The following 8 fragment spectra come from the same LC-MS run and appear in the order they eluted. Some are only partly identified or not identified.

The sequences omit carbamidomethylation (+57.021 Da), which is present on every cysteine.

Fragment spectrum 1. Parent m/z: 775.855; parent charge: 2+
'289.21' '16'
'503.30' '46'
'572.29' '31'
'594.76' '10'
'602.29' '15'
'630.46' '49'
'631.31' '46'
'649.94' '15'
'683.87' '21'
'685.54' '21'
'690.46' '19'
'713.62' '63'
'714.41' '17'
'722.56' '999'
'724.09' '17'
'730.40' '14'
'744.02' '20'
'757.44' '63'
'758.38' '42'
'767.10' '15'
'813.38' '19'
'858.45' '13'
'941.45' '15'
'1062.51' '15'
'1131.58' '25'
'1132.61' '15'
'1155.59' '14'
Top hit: IAAGCGM[Dioxidation]QVQDVNR
Conf.: low, 40%
Other possibilities: something else (low, 60%)
Labelled peaks:
'289.21' '16' "y2"
'503.30' '46' "y4"
'572.29' '31' "unknown"
'594.76' '10' "unknown"
'602.29' '15' "unknown"
'630.46' '49' "unknown"
'631.31' '46' "unknown"
'649.94' '15' "unknown"
'683.87' '21' "y12^2+"
'685.54' '21' "unknown"
'690.46' '19' "unknown"
'713.62' '63' "unknown"
'714.41' '17' "unknown"
'722.56' '999' "unknown"
'724.09' '17' "unknown"
'730.40' '14' "y6"
'744.02' '20' "unknown"
'757.44' '63' "unknown"
'758.38' '42' "unknown"
'767.10' '15' "unknown"
'813.38' '19' "unknown"
'858.45' '13' "unknown"
'941.45' '15' "unknown"
'1062.51' '15' "unknown"
'1131.58' '25' "unknown"
'1132.61' '15' "unknown"
'1155.59' '14' "unknown"

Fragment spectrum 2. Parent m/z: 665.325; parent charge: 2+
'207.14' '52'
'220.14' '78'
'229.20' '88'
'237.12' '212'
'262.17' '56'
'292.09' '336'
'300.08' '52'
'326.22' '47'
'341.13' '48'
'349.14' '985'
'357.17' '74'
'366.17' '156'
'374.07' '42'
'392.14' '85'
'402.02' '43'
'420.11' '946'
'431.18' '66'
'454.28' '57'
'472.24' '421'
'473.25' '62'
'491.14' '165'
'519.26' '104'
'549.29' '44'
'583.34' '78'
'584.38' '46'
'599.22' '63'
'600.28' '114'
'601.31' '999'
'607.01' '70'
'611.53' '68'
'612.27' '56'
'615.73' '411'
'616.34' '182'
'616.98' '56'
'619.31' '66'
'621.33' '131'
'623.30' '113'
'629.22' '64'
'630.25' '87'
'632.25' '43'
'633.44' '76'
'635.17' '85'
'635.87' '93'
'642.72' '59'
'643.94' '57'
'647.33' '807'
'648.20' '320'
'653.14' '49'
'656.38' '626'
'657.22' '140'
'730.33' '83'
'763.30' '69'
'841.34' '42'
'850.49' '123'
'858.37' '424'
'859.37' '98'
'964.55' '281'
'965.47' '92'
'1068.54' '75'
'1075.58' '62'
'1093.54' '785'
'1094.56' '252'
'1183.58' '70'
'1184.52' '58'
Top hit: VHENSYQPLDK
Conf.: very high, 99%
Calculated monoisotopic mass: 1328.6361 Da | Backbone bonds with an ion: 9 of 10 | Organism: Escherichia coli | Stretches of unproven order: P8-L9
Labelled peaks:
'207.14' '52' "unknown"
'220.14' '78' "b2-17"
'229.20' '88' "unknown"
'237.12' '212' "b2"
'262.17' '56' "y2"
'292.09' '336' "unknown"
'300.08' '52' "unknown"
'326.22' '47' "unknown"
'341.13' '48' "unknown"
'349.14' '985' "unknown"
'357.17' '74' "y3-18"
'366.17' '156' "b3"
'374.07' '42' "unknown"
'392.14' '85' "unknown"
'402.02' '43' "unknown"
'420.11' '946' "unknown"
'431.18' '66' "unknown"
'454.28' '57' "y4-18"
'472.24' '421' "y4"
'473.25' '62' "y4 iso1"
'491.14' '165' "unknown"
'519.26' '104' "unknown"
'549.29' '44' "b5-18"
'583.34' '78' "y5-17"
'584.38' '46' "unknown"
'599.22' '63' "unknown"
'600.28' '114' "y5"
'601.31' '999' "unknown"
'607.01' '70' "unknown"
'611.53' '68' "unknown"
'612.27' '56' "unknown"
'615.73' '411' "y10^2+"
'616.34' '182' "unknown"
'616.98' '56' "unknown"
'619.31' '66' "unknown"
'621.33' '131' "unknown"
'623.30' '113' "unknown"
'629.22' '64' "unknown"
'630.25' '87' "unknown"
'632.25' '43' "unknown"
'633.44' '76' "unknown"
'635.17' '85' "unknown"
'635.87' '93' "unknown"
'642.72' '59' "unknown"
'643.94' '57' "unknown"
'647.33' '807' "unknown"
'648.20' '320' "unknown"
'653.14' '49' "unknown"
'656.38' '626' "parent-18^2+"
'657.22' '140' "unknown"
'730.33' '83' "b6"
'763.30' '69' "y6"
'841.34' '42' "b7-17"
'850.49' '123' "y7"
'858.37' '424' "b7"
'859.37' '98' "b7 iso1"
'964.55' '281' "y8"
'965.47' '92' "y8 iso1"
'1068.54' '75' "b9"
'1075.58' '62' "y9-18"
'1093.54' '785' "y9"
'1094.56' '252' "y9 iso1"
'1183.58' '70' "b10"
'1184.52' '58' "b10 iso1"

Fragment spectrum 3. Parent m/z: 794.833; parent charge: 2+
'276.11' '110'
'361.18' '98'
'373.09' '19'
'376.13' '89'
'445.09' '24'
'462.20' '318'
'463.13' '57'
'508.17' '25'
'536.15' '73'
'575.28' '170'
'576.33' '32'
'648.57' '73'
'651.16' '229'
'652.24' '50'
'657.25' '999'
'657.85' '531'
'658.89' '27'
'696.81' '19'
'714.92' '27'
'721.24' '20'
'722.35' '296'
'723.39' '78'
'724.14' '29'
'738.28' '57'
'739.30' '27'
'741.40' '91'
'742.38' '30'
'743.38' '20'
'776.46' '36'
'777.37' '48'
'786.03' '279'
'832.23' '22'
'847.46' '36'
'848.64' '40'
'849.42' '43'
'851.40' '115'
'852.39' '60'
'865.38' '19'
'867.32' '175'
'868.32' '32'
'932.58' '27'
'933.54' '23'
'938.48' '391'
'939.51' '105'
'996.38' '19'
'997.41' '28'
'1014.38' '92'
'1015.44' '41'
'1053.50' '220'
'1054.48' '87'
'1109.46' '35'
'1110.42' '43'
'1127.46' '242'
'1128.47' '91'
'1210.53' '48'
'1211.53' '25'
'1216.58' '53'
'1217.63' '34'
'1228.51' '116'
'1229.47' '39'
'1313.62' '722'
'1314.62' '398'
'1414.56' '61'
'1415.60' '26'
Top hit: CDPYDSEFITGER
Conf.: very high, 99%
Calculated monoisotopic mass: 1587.6511 Da | Backbone bonds with an ion: 11 of 12 | Organism: Escherichia coli | Stretches of unproven order: G11-E12
Labelled peaks:
'276.11' '110' "b2"
'361.18' '98' "y3"
'373.09' '19' "b3"
'376.13' '89' "unknown"
'445.09' '24' "unknown"
'462.20' '318' "y4"
'463.13' '57' "y4 iso1"
'508.17' '25' "a4"
'536.15' '73' "b4"
'575.28' '170' "y5"
'576.33' '32' "y5 iso1"
'648.57' '73' "unknown"
'651.16' '229' "b5"
'652.24' '50' "b5 iso1"
'657.25' '999' "y11^2+"
'657.85' '531' "unknown"
'658.89' '27' "unknown"
'696.81' '19' "unknown"
'714.92' '27' "y12^2+"
'721.24' '20' "b6-17"
'722.35' '296' "y6"
'723.39' '78' "y6 iso1"
'724.14' '29' "unknown"
'738.28' '57' "b6"
'739.30' '27' "b6 iso1"
'741.40' '91' "unknown"
'742.38' '30' "unknown"
'743.38' '20' "unknown"
'776.46' '36' "unknown"
'777.37' '48' "unknown"
'786.03' '279' "parent-18^2+"
'832.23' '22' "unknown"
'847.46' '36' "unknown"
'848.64' '40' "unknown"
'849.42' '43' "b7-18"
'851.40' '115' "y7"
'852.39' '60' "y7 iso1"
'865.38' '19' "unknown"
'867.32' '175' "b7"
'868.32' '32' "b7 iso1"
'932.58' '27' "unknown"
'933.54' '23' "unknown"
'938.48' '391' "y8"
'939.51' '105' "y8 iso1"
'996.38' '19' "b8-18"
'997.41' '28' "unknown"
'1014.38' '92' "b8"
'1015.44' '41' "b8 iso1"
'1053.50' '220' "y9"
'1054.48' '87' "y9 iso1"
'1109.46' '35' "b9-18"
'1110.42' '43' "b9-17"
'1127.46' '242' "b9"
'1128.47' '91' "b9 iso1"
'1210.53' '48' "b10-18"
'1211.53' '25' "b10-18 iso1"
'1216.58' '53' "y10"
'1217.63' '34' "y10 iso1"
'1228.51' '116' "b10"
'1229.47' '39' "b10 iso1"
'1313.62' '722' "y11"
'1314.62' '398' "y11 iso1"
'1414.56' '61' "b12"
'1415.60' '26' "b12 iso1"

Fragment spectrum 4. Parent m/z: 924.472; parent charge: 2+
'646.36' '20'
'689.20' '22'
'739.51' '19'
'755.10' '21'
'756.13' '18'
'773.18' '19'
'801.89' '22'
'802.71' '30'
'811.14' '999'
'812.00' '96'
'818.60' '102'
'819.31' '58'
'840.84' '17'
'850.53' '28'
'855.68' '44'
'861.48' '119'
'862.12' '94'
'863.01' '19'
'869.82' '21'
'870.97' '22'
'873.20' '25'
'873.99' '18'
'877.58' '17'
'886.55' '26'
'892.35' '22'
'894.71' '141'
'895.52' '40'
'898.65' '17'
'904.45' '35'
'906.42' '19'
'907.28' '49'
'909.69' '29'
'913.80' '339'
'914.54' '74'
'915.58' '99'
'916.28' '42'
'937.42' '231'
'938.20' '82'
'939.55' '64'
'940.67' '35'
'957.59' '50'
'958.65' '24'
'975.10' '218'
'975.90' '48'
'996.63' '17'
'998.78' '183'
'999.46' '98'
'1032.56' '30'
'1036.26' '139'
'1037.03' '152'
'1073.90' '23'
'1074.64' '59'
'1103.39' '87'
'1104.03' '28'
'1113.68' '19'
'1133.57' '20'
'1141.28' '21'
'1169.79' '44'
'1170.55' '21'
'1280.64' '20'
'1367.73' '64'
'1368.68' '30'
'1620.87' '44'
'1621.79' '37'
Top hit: QVPGVSFTEQEVADLTK
Conf.: moderate, 75%
Other possibilities: something else (very low, 25%)
Labelled peaks:
'646.36' '20' "y6"
'689.20' '22' "unknown"
'739.51' '19' "unknown"
'755.10' '21' "unknown"
'756.13' '18' "unknown"
'773.18' '19' "unknown"
'801.89' '22' "unknown"
'802.71' '30' "unknown"
'811.14' '999' "y15^2+"
'812.00' '96' "unknown"
'818.60' '102' "unknown"
'819.31' '58' "unknown"
'840.84' '17' "unknown"
'850.53' '28' "unknown"
'855.68' '44' "unknown"
'861.48' '119' "unknown"
'862.12' '94' "unknown"
'863.01' '19' "unknown"
'869.82' '21' "unknown"
'870.97' '22' "unknown"
'873.20' '25' "unknown"
'873.99' '18' "unknown"
'877.58' '17' "unknown"
'886.55' '26' "y8-17"
'892.35' '22' "unknown"
'894.71' '141' "unknown"
'895.52' '40' "unknown"
'898.65' '17' "unknown"
'904.45' '35' "unknown"
'906.42' '19' "unknown"
'907.28' '49' "unknown"
'909.69' '29' "unknown"
'913.80' '339' "unknown"
'914.54' '74' "unknown"
'915.58' '99' "parent-18^2+"
'916.28' '42' "unknown"
'937.42' '231' "unknown"
'938.20' '82' "unknown"
'939.55' '64' "unknown"
'940.67' '35' "unknown"
'957.59' '50' "unknown"
'958.65' '24' "unknown"
'975.10' '218' "unknown"
'975.90' '48' "unknown"
'996.63' '17' "unknown"
'998.78' '183' "unknown"
'999.46' '98' "unknown"
'1032.56' '30' "y9"
'1036.26' '139' "unknown"
'1037.03' '152' "unknown"
'1073.90' '23' "unknown"
'1074.64' '59' "unknown"
'1103.39' '87' "unknown"
'1104.03' '28' "unknown"
'1113.68' '19' "unknown"
'1133.57' '20' "y10"
'1141.28' '21' "unknown"
'1169.79' '44' "unknown"
'1170.55' '21' "unknown"
'1280.64' '20' "unknown"
'1367.73' '64' "y12"
'1368.68' '30' "y12 iso1"
'1620.87' '44' "y15"
'1621.79' '37' "y15 iso1"

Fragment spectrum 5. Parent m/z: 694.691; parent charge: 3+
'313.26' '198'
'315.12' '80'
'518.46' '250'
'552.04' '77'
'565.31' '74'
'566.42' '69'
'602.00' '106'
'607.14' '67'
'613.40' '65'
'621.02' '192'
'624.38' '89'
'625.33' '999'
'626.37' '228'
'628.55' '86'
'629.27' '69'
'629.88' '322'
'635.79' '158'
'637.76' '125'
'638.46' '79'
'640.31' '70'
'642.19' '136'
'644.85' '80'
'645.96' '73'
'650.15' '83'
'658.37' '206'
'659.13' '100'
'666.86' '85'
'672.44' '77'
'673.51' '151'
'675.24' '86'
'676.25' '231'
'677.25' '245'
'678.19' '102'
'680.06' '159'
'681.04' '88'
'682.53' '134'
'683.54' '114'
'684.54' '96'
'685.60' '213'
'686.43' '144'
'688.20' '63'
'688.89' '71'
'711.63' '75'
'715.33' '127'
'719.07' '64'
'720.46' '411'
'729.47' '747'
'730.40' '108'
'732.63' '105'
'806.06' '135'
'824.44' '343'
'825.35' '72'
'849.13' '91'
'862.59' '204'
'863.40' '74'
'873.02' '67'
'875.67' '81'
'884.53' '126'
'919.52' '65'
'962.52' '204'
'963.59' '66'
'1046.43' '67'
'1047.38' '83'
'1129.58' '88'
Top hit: TGSLIM[Oxidation]IFEVEGAAPAAAPAK with a sodium ion in place of a proton (+21.982 Da) (unlocalised)
Conf.: low, 40%
Other possibilities: something else (low, 60%)
Labelled peaks:
'313.26' '198' "y7^2+"
'315.12' '80' "y3"
'518.46' '250' "unknown"
'552.04' '77' "unknown"
'565.31' '74' "b10^2+"
'566.42' '69' "unknown"
'602.00' '106' "unknown"
'607.14' '67' "unknown"
'613.40' '65' "unknown"
'621.02' '192' "b11-18^2+"
'624.38' '89' "unknown"
'625.33' '999' "y7"
'626.37' '228' "y7 iso1"
'628.55' '86' "unknown"
'629.27' '69' "unknown"
'629.88' '322' "b11^2+"
'635.79' '158' "unknown"
'637.76' '125' "unknown"
'638.46' '79' "unknown"
'640.31' '70' "unknown"
'642.19' '136' "unknown"
'644.85' '80' "unknown"
'645.96' '73' "unknown"
'650.15' '83' "unknown"
'658.37' '206' "b12^2+"
'659.13' '100' "unknown"
'666.86' '85' "unknown"
'672.44' '77' "unknown"
'673.51' '151' "unknown"
'675.24' '86' "unknown"
'676.25' '231' "y14^2+"
'677.25' '245' "unknown"
'678.19' '102' "unknown"
'680.06' '159' "unknown"
'681.04' '88' "unknown"
'682.53' '134' "unknown"
'683.54' '114' "unknown"
'684.54' '96' "unknown"
'685.60' '213' "unknown"
'686.43' '144' "unknown"
'688.20' '63' "unknown"
'688.89' '71' "parent-18^3+"
'711.63' '75' "unknown"
'715.33' '127' "unknown"
'719.07' '64' "unknown"
'720.46' '411' "b14-18^2+"
'729.47' '747' "b14^2+"
'730.40' '108' "unknown"
'732.63' '105' "y15^2+ or b7"
'806.06' '135' "y16^2+"
'824.44' '343' "y10"
'825.35' '72' "y10 iso1"
'849.13' '91' "b17^2+"
'862.59' '204' "y17^2+"
'863.40' '74' "unknown"
'873.02' '67' "unknown"
'875.67' '81' "b18-18^2+"
'884.53' '126' "b18^2+"
'919.52' '65' "unknown"
'962.52' '204' "y19^2+"
'963.59' '66' "unknown"
'1046.43' '67' "unknown"
'1047.38' '83' "unknown"
'1129.58' '88' "b10"

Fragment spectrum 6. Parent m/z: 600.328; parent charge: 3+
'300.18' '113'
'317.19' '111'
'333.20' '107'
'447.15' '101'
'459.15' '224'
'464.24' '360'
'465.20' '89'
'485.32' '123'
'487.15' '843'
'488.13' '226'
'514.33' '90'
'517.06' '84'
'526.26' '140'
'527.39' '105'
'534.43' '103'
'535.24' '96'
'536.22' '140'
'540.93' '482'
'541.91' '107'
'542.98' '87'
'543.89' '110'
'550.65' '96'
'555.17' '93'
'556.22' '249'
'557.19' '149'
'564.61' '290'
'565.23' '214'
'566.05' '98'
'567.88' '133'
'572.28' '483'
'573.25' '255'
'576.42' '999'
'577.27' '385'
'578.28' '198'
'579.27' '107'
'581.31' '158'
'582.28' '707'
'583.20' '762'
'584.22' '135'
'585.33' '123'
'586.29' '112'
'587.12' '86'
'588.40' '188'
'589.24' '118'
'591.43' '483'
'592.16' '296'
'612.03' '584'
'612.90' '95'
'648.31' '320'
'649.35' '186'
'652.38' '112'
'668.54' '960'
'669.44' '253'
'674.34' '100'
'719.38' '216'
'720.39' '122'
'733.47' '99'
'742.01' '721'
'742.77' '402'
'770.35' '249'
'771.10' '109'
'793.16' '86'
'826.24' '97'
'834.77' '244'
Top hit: IPISGIAGDQQAALFGQL
Conf.: high, 90%
Calculated monoisotopic mass: 1797.9625 Da | Backbone bonds with an ion: 8 of 17 | Organism: Escherichia coli | Stretches of unproven order: I1-I6, G8-Q11, Q17-L18
Labelled peaks:
'300.18' '113' "unknown"
'317.19' '111' "y3"
'333.20' '107' "unknown"
'447.15' '101' "unknown"
'459.15' '224' "unknown"
'464.24' '360' "y4"
'465.20' '89' "y4 iso1"
'485.32' '123' "unknown"
'487.15' '843' "unknown"
'488.13' '226' "unknown"
'514.33' '90' "unknown"
'517.06' '84' "unknown"
'526.26' '140' "unknown"
'527.39' '105' "unknown"
'534.43' '103' "unknown"
'535.24' '96' "unknown"
'536.22' '140' "unknown"
'540.93' '482' "b11^2+"
'541.91' '107' "unknown"
'542.98' '87' "unknown"
'543.89' '110' "unknown"
'550.65' '96' "unknown"
'555.17' '93' "unknown"
'556.22' '249' "unknown"
'557.19' '149' "unknown"
'564.61' '290' "unknown"
'565.23' '214' "unknown"
'566.05' '98' "unknown"
'567.88' '133' "unknown"
'572.28' '483' "unknown"
'573.25' '255' "unknown"
'576.42' '999' "b12^2+"
'577.27' '385' "unknown"
'578.28' '198' "unknown"
'579.27' '107' "unknown"
'581.31' '158' "b6"
'582.28' '707' "unknown"
'583.20' '762' "unknown"
'584.22' '135' "unknown"
'585.33' '123' "unknown"
'586.29' '112' "unknown"
'587.12' '86' "unknown"
'588.40' '188' "unknown"
'589.24' '118' "unknown"
'591.43' '483' "unknown"
'592.16' '296' "unknown"
'612.03' '584' "b13^2+"
'612.90' '95' "unknown"
'648.31' '320' "y6"
'649.35' '186' "unknown"
'652.38' '112' "b7"
'668.54' '960' "b14^2+"
'669.44' '253' "unknown"
'674.34' '100' "unknown"
'719.38' '216' "y7"
'720.39' '122' "y7 iso1"
'733.47' '99' "unknown"
'742.01' '721' "b15^2+"
'742.77' '402' "unknown"
'770.35' '249' "b16^2+"
'771.10' '109' "unknown"
'793.16' '86' "unknown"
'826.24' '97' "unknown"
'834.77' '244' "unknown"

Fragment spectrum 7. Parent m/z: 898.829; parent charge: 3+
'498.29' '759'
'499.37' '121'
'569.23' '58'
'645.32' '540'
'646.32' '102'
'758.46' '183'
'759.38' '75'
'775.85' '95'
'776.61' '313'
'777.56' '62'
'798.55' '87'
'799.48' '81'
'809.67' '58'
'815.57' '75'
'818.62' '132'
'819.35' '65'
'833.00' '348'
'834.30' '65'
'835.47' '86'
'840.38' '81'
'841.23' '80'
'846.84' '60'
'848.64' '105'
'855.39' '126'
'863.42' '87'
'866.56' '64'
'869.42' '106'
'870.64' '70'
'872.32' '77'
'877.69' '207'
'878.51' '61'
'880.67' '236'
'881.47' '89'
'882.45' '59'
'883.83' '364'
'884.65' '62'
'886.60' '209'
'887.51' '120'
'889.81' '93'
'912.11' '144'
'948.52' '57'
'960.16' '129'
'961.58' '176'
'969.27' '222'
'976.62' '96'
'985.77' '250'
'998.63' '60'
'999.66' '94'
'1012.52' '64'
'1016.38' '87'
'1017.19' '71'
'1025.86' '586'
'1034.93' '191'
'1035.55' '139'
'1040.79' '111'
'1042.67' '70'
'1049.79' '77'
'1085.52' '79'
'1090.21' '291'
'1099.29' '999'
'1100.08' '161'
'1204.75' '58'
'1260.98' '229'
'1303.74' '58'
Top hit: LIVKPNAVN[Deamidated]GELSEDDIQLFPLLR
Conf.: moderate, 80%
Other possibilities: LIVKPN[Deamidated]AVNGELSEDDIQLFPLLR (very low, 5%); something else (very low, 15%)
Organism: Escherichia coli
Labelled peaks, taking the likeliest candidate:
'498.29' '759' "y4"
'499.37' '121' "y4 iso1"
'569.23' '58' "unknown"
'645.32' '540' "y5"
'646.32' '102' "y5 iso1"
'758.46' '183' "y6"
'759.38' '75' "y6 iso1"
'775.85' '95' "unknown"
'776.61' '313' "unknown"
'777.56' '62' "unknown"
'798.55' '87' "unknown"
'799.48' '81' "unknown"
'809.67' '58' "unknown"
'815.57' '75' "unknown"
'818.62' '132' "unknown"
'819.35' '65' "unknown"
'833.00' '348' "unknown"
'834.30' '65' "unknown"
'835.47' '86' "b8"
'840.38' '81' "unknown"
'841.23' '80' "unknown"
'846.84' '60' "unknown"
'848.64' '105' "b16^2+"
'855.39' '126' "unknown"
'863.42' '87' "unknown"
'866.56' '64' "unknown"
'869.42' '106' "y7-17"
'870.64' '70' "unknown"
'872.32' '77' "unknown"
'877.69' '207' "unknown"
'878.51' '61' "unknown"
'880.67' '236' "unknown"
'881.47' '89' "unknown"
'882.45' '59' "unknown"
'883.83' '364' "unknown"
'884.65' '62' "unknown"
'886.60' '209' "y7"
'887.51' '120' "y7 iso1"
'889.81' '93' "unknown"
'912.11' '144' "unknown"
'948.52' '57' "unknown"
'960.16' '129' "b18-18^2+"
'961.58' '176' "unknown"
'969.27' '222' "b18^2+"
'976.62' '96' "unknown"
'985.77' '250' "unknown"
'998.63' '60' "unknown"
'999.66' '94' "y8"
'1012.52' '64' "unknown"
'1016.38' '87' "unknown"
'1017.19' '71' "unknown"
'1025.86' '586' "b19^2+"
'1034.93' '191' "unknown"
'1035.55' '139' "unknown"
'1040.79' '111' "unknown"
'1042.67' '70' "unknown"
'1049.79' '77' "unknown"
'1085.52' '79' "unknown"
'1090.21' '291' "b20-18^2+"
'1099.29' '999' "b20^2+"
'1100.08' '161' "unknown"
'1204.75' '58' "unknown"
'1260.98' '229' "b23^2+"
'1303.74' '58' "unknown"

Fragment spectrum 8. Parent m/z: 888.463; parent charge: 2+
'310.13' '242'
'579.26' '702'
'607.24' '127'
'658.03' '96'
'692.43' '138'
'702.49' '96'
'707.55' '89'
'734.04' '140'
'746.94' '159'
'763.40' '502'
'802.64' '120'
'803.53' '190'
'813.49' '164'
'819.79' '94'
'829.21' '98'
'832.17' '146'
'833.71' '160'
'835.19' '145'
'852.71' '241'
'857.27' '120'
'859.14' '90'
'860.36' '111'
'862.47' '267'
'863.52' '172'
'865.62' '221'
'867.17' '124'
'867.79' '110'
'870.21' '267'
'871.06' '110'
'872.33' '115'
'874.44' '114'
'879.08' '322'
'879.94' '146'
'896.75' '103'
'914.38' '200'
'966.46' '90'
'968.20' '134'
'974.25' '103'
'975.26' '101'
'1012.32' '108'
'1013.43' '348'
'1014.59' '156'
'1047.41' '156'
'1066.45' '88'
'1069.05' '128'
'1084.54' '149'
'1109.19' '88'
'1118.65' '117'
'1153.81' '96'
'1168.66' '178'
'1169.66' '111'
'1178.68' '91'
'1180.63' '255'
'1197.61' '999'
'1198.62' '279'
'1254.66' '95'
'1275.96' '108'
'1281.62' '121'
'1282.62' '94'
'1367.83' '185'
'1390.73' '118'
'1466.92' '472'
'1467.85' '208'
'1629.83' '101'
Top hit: DAGINTDNIVALGLVYQ
Conf.: very high, 99%
Calculated monoisotopic mass: 1774.9101 Da | Backbone bonds with an ion: 8 of 16 | Organism: Escherichia coli | Stretches of unproven order: D1-I9
Labelled peaks:
'310.13' '242' "y2"
'579.26' '702' "y5"
'607.24' '127' "unknown"
'658.03' '96' "unknown"
'692.43' '138' "y6"
'702.49' '96' "unknown"
'707.55' '89' "unknown"
'734.04' '140' "unknown"
'746.94' '159' "unknown"
'763.40' '502' "y7"
'802.64' '120' "unknown"
'803.53' '190' "unknown"
'813.49' '164' "unknown"
'819.79' '94' "unknown"
'829.21' '98' "unknown"
'832.17' '146' "unknown"
'833.71' '160' "unknown"
'835.19' '145' "unknown"
'852.71' '241' "unknown"
'857.27' '120' "unknown"
'859.14' '90' "unknown"
'860.36' '111' "unknown"
'862.47' '267' "y8"
'863.52' '172' "y8 iso1"
'865.62' '221' "unknown"
'867.17' '124' "unknown"
'867.79' '110' "unknown"
'870.21' '267' "unknown"
'871.06' '110' "unknown"
'872.33' '115' "unknown"
'874.44' '114' "unknown"
'879.08' '322' "parent-18^2+"
'879.94' '146' "unknown"
'896.75' '103' "unknown"
'914.38' '200' "b9"
'966.46' '90' "unknown"
'968.20' '134' "unknown"
'974.25' '103' "unknown"
'975.26' '101' "unknown"
'1012.32' '108' "unknown"
'1013.43' '348' "b10"
'1014.59' '156' "b10 iso1"
'1047.41' '156' "unknown"
'1066.45' '88' "b11-18"
'1069.05' '128' "unknown"
'1084.54' '149' "b11"
'1109.19' '88' "unknown"
'1118.65' '117' "unknown"
'1153.81' '96' "unknown"
'1168.66' '178' "unknown"
'1169.66' '111' "unknown"
'1178.68' '91' "unknown"
'1180.63' '255' "b12-17"
'1197.61' '999' "b12"
'1198.62' '279' "b12 iso1"
'1254.66' '95' "b13"
'1275.96' '108' "unknown"
'1281.62' '121' "unknown"
'1282.62' '94' "unknown"
'1367.83' '185' "b14"
'1390.73' '118' "unknown"
'1466.92' '472' "b15"
'1467.85' '208' "b15 iso1"
'1629.83' '101' "b16"

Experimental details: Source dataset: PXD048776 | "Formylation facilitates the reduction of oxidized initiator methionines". The specimen is from Escherichia coli. Sample details: method: C18 nanoLC, Orbitrap Fusion Lumos, positive mode, DDA CID. Cleaved with trypsin. Spectra were acquired by CID fragmentation. Fragments were measured at unit resolution, so match them within 0.5 m/z.